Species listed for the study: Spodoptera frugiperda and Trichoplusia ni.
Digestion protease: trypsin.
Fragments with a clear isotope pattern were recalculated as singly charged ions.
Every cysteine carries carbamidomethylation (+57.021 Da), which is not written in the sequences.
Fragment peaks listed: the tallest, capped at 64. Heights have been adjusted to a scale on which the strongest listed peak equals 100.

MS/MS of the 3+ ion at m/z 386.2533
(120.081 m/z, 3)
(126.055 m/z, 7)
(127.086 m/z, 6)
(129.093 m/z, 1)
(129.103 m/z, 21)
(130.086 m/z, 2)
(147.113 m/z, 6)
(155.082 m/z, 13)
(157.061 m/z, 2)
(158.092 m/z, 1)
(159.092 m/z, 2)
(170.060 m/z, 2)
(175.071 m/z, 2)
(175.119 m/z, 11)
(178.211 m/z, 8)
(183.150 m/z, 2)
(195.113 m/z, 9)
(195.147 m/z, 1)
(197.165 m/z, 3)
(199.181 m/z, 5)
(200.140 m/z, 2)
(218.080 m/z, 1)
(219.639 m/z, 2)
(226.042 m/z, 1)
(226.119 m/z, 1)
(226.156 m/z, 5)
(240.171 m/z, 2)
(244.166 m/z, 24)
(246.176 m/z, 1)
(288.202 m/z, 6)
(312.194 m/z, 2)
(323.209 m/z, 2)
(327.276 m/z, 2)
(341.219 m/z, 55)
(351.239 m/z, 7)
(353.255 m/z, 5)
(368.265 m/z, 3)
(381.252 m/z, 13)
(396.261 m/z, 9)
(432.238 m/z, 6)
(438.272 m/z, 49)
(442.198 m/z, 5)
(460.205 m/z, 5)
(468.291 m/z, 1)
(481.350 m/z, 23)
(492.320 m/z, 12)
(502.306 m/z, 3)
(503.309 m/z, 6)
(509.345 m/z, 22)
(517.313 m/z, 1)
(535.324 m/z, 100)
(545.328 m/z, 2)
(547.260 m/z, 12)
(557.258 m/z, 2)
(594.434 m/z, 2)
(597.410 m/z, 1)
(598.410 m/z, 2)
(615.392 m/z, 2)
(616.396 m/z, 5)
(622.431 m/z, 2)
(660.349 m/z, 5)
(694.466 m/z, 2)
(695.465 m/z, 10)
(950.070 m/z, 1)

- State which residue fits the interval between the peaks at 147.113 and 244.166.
  That is a gap of 97.053, so it matches proline (P) (residue mass 97.053).

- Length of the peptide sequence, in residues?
  Its length is 11 residues.

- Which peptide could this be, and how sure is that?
  KIPGILPPPPK
Chance of being right: 0.99
Runners-up: none close

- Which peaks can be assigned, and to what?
  y(1) (147.113) | y(2) (244.166) | y(3) (341.219) | y(4) (438.272) | y(4)(2+) (219.639) | y(5) (535.324) | y(7)(2+) (381.252) | b(4) (396.261) | b(5) (509.345) | b(6) (622.431) | y(1)-H2O (129.103) | y(1)-NH3 (130.086) | y(2)-H2O (226.156) | y(3)-H2O (323.209) | b(5)-NH3 (492.320) | b(7)-H2O(2+) (351.239) | a(4) (368.265) | a(5) (481.350) | a(6) (594.434) | PG-CO internal (127.086) | PG internal (155.082) | PP internal (195.113)

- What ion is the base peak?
  The signal at m/z 535.324 is annotated y(5): the last 5 residues (PPPPK), charge 1+.

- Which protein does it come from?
  SFRICE_027935 (SFRICE_027935, A0A2H1WZP7, Spodoptera frugiperda), residues 7 to 17; it is shared, with other genes numbering 2.